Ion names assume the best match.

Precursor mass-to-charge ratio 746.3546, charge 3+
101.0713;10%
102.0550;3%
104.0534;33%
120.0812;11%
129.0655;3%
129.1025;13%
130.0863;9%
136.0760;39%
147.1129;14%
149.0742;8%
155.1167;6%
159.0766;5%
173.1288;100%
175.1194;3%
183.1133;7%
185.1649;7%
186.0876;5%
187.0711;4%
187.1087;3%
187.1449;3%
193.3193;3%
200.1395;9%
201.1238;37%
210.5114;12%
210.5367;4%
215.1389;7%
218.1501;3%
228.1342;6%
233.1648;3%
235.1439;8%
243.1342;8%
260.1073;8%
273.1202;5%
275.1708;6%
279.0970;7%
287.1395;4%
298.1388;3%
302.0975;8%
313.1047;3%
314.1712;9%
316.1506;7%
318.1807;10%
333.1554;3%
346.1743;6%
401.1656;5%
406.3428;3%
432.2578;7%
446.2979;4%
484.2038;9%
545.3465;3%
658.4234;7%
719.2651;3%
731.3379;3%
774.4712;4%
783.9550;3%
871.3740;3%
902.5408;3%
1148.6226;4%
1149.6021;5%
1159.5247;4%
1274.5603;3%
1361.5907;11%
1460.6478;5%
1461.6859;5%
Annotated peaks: y1 at 147.1129, y2 at 218.1501, y3 at 275.1708, y10 at 1159.5247, y11 at 1274.5603, y12 at 1361.5907, y13 at 1460.6478, b2 at 201.1238, y1-H2O at 129.1025, y1-NH3 at 130.0863, y2-H2O at 200.1395, b2-H2O at 183.1133, a2 at 173.1288, internal GA at 129.0655, internal EG-CO at 159.0766, internal QG at 186.0876, internal EG at 187.0711, internal VS at 187.1087, internal MQ at 260.1073, internal DY at 279.0970, internal GFI at 318.1807, internal QGF at 333.1554, immonium Q at 101.0713, immonium E at 102.0550, immonium M at 104.0534, immonium F at 120.0812, immonium Y at 136.0760
Likeliest peptide: SLMQGFIVSDYSDRFSEGAK
Estimated confidence: probable, 90%
Alternatives: none found
Modifications: none; Mass error: -2.3 ppm; Backbone bonds with an ion: 8 of 19; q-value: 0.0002; From protein: Putative NADP-dependent oxidoreductase YfmJ (yfmJ, O34812); Location: 272-291

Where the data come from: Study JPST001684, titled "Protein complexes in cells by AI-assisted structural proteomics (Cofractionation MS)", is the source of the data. Organism: Bacillus subtilis subsp. subtilis str. 168. The sample: strain: 168. The proteins underwent trypsin digestion. Acquisition was done on Q Exactive.